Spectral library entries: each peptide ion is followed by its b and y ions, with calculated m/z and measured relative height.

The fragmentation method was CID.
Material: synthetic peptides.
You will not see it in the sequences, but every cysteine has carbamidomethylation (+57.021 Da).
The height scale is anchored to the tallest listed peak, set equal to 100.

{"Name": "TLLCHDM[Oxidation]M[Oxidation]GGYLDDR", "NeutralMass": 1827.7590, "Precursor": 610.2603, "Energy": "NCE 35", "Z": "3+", "productMz": [215.139,290.146,328.223,405.173,471.703,517.709,518.257,545.221,546.220,574.730,602.734,656.262,671.264,681.320,712.804,738.342,740.340,751.279,770.317,795.363,807.821,864.363,887.375], "RelativeIntensity": [5,7,2,4,3,2,11,3,3,4,1,6,4,5,2,4,2,20,8,5,100,2,1], "ann": ["b2","y2","b3","y3","y8^2","b8^2","y4","y9^2","b9^2","b10^2","y10^2","b11^2","y11^2","y5","b12^2","y6","b6","y12^2","b13^2","y7","y13^2","y14^2","b7"]}

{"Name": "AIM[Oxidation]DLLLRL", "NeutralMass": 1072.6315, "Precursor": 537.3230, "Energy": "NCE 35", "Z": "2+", "productMz": [185.128,288.203,332.164,401.287,445.262,447.191,471.776,501.804,514.371,560.275,627.455,673.359,742.482,786.443,889.518,942.544], "RelativeIntensity": [2,14,5,16,20,3,100,2,18,8,4,10,13,9,12,4], "ann": ["b2","y2","b3","y3","y7^2","b4","b8^2","y8^2","y4","b5","y5","b6","y6","b7","y7","b8"]}

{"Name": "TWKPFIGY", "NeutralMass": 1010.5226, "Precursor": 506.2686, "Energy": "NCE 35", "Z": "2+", "productMz": [182.081,239.103,288.134,352.187,387.221,416.229,499.255,513.282,596.308,660.350,773.434,830.456], "RelativeIntensity": [24,52,3,12,1,87,5,1,100,16,87,35], "ann": ["y1","y2","b2","y3","b6^2","b3","y4","b4","y5","b5","b6","b7"]}

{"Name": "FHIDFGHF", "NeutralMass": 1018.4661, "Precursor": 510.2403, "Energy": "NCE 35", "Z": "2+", "productMz": [166.086,257.126,285.135,303.145,360.167,398.219,427.701,436.706,622.262,660.314,717.336,735.346,854.394,872.405], "RelativeIntensity": [3,10,94,13,4,28,50,69,30,2,12,100,3,2], "ann": ["y1","b4^2","b2","y2","y3","b3","b7^2","y7^2","y5","b5","b6","y6","b7","y7"]}

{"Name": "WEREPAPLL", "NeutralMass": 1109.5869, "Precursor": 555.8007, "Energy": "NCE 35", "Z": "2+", "productMz": [245.186,316.129,342.239,433.711,472.230,490.253,510.329,601.273,698.326,769.363,795.472,924.515,979.500], "RelativeIntensity": [2,3,38,22,2,100,4,5,1,55,10,1,3], "ann": ["y2","b2","y3","b7^2","b3","b8^2","y5","b4","b5","b6","y7","y8","b8"]}

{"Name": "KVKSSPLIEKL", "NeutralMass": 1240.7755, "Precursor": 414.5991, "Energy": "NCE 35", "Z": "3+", "productMz": [132.102,228.171,251.665,260.197,314.195,356.734,370.737,389.239,400.250,427.279,443.298,491.800,502.324,507.813,530.330,555.848,557.348,615.408,712.460,740.466,853.551,982.593], "RelativeIntensity": [6,4,10,12,12,100,67,25,10,8,2,6,81,12,12,42,31,12,6,4,2,2], "ann": ["y1","b2","y4^2","y2","b6^2","y6^2","b7^2","y3","y7^2","b8^2","b4","b9^2","y4","y9^2","b5","b10^2","y10^2","y5","y6","b7","b8","b9"]}

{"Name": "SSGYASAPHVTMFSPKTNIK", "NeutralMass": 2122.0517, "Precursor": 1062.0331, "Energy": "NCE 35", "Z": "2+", "productMz": [374.240,395.156,466.193,475.287,553.225,603.382,624.262,668.803,700.435,701.879,750.406,785.924,787.467,829.440,858.374,864.959,875.417,932.438,934.536,946.490,957.442,975.001,988.980,1018.517,1065.576,1166.624,1189.531,1265.692,1336.599,1402.751,1423.631,1499.804,1520.684,1570.841,1648.779,1657.873,1728.910], "RelativeIntensity": [3,1,3,7,2,2,6,1,28,13,30,10,25,17,11,12,2,12,17,7,39,25,29,4,2,54,10,16,26,7,25,100,1,8,6,7,2], "ann": ["y3","b4","b5","y4","b6","y5","b7","b13^2","y6","y12^2","y13^2","y14^2","y7","y15^2","b9","y16^2","b17^2","b18^2","y8","y17^2","b10","y18^2","b19^2","y19^2","y9","y10","b12","y11","b13","y12","b14","y13","b15","y14","b16","y15","y16"]}

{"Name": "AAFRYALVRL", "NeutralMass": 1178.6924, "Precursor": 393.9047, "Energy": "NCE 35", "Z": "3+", "productMz": [143.081,250.681,288.203,305.161,340.679,387.271,446.251,446.756,500.355,519.316,524.806,554.835,571.393,609.314,680.352], "RelativeIntensity": [7,5,2,1,22,10,7,2,17,100,2,11,1,1,3], "ann": ["b2","y4^2","y2","b5^2","b6^2","y3","b4","b8^2","y4","y8^2","b9^2","y9^2","y5","b5","b6"]}